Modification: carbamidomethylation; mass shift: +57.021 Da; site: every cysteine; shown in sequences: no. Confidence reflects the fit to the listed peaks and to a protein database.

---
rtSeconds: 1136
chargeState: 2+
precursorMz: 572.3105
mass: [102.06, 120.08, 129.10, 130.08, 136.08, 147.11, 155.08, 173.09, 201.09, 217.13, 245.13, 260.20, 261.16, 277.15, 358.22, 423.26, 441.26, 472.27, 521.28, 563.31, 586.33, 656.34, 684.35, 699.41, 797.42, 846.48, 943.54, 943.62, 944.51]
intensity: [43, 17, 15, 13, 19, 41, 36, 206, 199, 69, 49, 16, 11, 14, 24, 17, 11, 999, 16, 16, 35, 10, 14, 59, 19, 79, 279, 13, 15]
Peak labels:
  102.06 E immonium
  120.08 F immonium
  129.10 y1-H2O
  130.08 y1-NH3
  136.08 Y immonium
  147.11 y1
  173.09 a2
  201.09 b2
  217.13 int PF-CO
  245.13 int PF
  260.20 y2
  277.15 int IY
  358.22 int PFI
  423.26 y3
  472.27 y7++
  521.28 int PFIY
  563.31 p-H2O++
  586.33 y4
  684.35 int PFIYY
  699.41 y5
  797.42 int PFIYYL
  846.48 y6
  943.54 y7
Proposed sequence: AEPFIYYLK [99%]
Elemental formula: C58H82N10O14
Matched intensity: 96%
Bond coverage: 7 of 8
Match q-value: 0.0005
Precursor neutral mass: 1142.606 Da
Order taken from the database: A1-E2

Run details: The proteins underwent trypsin digestion. Fragmented using HCD.